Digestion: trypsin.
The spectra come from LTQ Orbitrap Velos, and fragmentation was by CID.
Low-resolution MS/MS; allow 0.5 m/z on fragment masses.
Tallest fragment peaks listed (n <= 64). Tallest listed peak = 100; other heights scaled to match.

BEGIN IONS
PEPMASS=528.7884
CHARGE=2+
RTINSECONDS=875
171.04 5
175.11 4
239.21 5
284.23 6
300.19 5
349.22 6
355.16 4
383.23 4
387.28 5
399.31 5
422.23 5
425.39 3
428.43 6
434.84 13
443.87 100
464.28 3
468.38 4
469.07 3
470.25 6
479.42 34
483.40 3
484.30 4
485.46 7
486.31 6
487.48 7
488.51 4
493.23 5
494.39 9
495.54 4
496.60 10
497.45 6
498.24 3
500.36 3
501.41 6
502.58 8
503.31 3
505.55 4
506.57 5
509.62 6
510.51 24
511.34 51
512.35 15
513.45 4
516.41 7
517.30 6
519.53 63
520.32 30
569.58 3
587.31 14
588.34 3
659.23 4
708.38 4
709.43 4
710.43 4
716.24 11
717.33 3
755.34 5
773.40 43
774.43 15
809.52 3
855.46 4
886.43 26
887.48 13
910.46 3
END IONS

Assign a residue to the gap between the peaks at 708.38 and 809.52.
The gap amounts to 101.14; the matching residue is threonine (T) at residue mass 101.05.

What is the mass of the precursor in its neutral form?
The value is 1055.562 Da, the product of (m/z − 1.00728) and 2.

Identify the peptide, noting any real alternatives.
* VALGETHTTK (very high)

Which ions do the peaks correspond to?
y8^2 443.87, parent-H2O^2 519.53, y7 773.40, y9^2 479.42, y8 886.43, y7+i 774.43, y5 587.31, y8+i 887.48, y8-H2O^2 434.84, y6 716.24, b5 470.25, b3 284.23, y4 486.31, y3 349.22, b2 171.04, y7-H2O 755.34, b7 708.38, b9 910.46, b8 809.52, y5+i 588.34, y6+i 717.33

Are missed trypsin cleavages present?
No missed sites.

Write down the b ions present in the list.
b2, b3, b5, b7, b8 and b9.

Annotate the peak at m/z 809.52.
The signal at m/z 809.52 corresponds to b8, namely the first 8 residues (VALGETHT), charge 1+.

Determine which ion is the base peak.
Ion: y8^2. m/z: 443.87. Corresponds to the last 8 residues (LGETHTTK), charge 2+.